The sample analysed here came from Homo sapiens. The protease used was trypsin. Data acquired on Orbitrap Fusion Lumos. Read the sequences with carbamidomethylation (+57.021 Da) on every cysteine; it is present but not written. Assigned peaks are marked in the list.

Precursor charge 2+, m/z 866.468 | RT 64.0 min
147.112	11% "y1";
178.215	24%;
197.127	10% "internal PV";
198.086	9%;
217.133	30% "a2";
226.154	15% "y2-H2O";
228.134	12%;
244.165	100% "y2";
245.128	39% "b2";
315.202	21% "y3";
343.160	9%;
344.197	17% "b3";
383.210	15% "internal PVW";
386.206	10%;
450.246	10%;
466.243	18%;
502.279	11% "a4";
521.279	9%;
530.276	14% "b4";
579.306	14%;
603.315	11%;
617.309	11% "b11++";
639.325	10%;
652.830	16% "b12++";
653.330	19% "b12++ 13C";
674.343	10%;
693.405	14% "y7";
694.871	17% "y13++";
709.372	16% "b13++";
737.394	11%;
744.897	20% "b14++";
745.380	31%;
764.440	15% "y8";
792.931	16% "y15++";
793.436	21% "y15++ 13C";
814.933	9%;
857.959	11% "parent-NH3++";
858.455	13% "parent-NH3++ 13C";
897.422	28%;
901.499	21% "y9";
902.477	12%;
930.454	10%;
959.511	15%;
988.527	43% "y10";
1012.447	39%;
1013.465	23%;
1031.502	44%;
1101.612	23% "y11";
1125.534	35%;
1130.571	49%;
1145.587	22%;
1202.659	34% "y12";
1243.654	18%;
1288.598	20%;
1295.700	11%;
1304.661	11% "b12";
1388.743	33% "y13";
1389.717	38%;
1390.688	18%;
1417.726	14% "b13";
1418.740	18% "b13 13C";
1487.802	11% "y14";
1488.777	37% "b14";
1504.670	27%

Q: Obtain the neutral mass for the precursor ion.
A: 1730.921 Da = 2 × (m/z − 1.00728).

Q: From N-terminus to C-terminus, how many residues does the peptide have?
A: Peptide length = 16 residues.

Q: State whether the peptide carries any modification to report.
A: No, there is none to report.

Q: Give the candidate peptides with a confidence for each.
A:
1. FPVWTISHAGHALAPK, 99%

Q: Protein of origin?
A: Lipid droplet-associated hydrolase (LDAH, Q9H6V9), residues 75 to 90.